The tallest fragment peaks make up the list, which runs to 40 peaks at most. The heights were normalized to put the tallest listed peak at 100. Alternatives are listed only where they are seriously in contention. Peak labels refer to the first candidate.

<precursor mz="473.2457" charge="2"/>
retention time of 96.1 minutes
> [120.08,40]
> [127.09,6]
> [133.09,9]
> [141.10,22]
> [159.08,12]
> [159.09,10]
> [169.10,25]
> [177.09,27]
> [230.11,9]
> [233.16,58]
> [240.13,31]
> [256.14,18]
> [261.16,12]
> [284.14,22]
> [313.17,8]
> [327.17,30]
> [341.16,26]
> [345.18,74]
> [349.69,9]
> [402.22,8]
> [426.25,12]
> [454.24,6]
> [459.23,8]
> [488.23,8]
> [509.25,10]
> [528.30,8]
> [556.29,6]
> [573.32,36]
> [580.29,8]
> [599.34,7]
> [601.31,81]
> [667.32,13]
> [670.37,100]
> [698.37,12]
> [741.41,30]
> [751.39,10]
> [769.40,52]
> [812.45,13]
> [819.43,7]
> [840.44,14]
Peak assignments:
670.37 a(6)+
601.31 b(5)+
345.18 y(4)+
233.16 a(2)+
769.40 b(7)+
120.08 F immonium
573.32 a(5)+
240.13 int(PAA)
327.17 y(4)-H2O+
741.41 a(7)+
177.09 y(2)+
341.16 int(GPW)
169.10 int(PA)
141.10 int(PA-CO)
284.14 int(PW)
256.14 int(PW-CO)
840.44 b(8)+
812.45 a(8)+
667.32 y(7)-H2O+
159.08 y(2)-H2O+
261.16 b(2)+
698.37 b(6)+
159.09 W immonium
751.39 b(7)-H2O+
230.11 y(3)-H2O+
454.24 int(LGPW)
Candidates, best first:
- FLGPWPAAS, near certain
Molecular formula: C47H64N10O11; Calculated monoisotopic mass: 944.4756 Da; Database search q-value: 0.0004; Taxon: Homo sapiens; Precursor neutral mass: 944.477 Da; Order not fixed by the main ion series: F1-L2, G3-W5

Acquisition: The sample was taken from Homo sapiens. Recorded for this sample: material: primary tumor tissue (colon); clinical group: colorectal adenocarcinoma; extract: HLA class I peptides (W6/32 immunoprecipitation). Proteolytic digestion was not part of the sample preparation. Spectrometer: Orbitrap Ascend.